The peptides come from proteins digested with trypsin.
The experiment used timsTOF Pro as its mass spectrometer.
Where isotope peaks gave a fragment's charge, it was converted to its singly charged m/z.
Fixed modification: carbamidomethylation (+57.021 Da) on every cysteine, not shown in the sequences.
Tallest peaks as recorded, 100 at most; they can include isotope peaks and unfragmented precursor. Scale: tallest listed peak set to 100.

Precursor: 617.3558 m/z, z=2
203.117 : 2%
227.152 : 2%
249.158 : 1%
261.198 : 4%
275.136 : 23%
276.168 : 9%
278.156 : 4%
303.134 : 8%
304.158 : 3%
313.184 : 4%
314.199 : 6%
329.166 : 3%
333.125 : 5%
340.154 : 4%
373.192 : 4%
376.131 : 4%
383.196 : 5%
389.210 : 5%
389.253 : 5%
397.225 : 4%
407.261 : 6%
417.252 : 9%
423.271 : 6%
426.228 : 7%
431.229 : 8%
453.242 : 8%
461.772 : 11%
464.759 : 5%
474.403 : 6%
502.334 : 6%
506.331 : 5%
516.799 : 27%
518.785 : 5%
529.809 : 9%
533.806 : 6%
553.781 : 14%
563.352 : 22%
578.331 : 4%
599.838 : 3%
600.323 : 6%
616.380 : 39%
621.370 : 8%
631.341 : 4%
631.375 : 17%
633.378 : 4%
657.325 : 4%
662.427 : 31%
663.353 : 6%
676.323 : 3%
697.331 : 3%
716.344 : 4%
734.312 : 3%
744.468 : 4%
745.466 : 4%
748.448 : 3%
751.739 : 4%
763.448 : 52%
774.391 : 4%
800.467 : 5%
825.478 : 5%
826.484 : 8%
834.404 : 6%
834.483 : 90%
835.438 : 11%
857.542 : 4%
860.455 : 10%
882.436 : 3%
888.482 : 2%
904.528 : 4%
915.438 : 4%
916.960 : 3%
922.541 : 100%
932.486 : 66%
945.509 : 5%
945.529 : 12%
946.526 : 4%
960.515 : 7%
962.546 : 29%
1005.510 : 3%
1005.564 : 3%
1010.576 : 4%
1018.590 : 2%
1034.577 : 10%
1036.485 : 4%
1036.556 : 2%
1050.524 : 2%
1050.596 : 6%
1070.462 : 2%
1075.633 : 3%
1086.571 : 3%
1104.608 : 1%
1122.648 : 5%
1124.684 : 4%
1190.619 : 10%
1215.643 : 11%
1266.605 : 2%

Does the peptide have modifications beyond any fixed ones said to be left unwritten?
No.

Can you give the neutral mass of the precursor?
Result 1232.697 Da; calc: (m/z − 1.00728) × 2.

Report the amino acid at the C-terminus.
Arginine, i.e. R.

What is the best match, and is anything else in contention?
GTLQAFNILTR - 90%

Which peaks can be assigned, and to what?
276.168 y2, 383.196 b4-NH3, 389.253 y3, 453.242 b5-H2O, 502.334 y4, 529.809 y9-NH3++, 600.323 b6-H2O, 763.448 y6, 834.483 y7, 945.509 y8-NH3, 962.546 y8, 1075.633 y9

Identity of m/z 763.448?
The signal at m/z 763.448 is annotated y6: the last 6 residues (FNILTR), charge 1+.

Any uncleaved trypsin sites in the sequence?
None were missed.

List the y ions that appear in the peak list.
y2, y3, y4, y6, y7, y8 and y9.

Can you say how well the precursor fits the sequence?
Against the calculated m/z of 617.3511, the error is +7.6 ppm.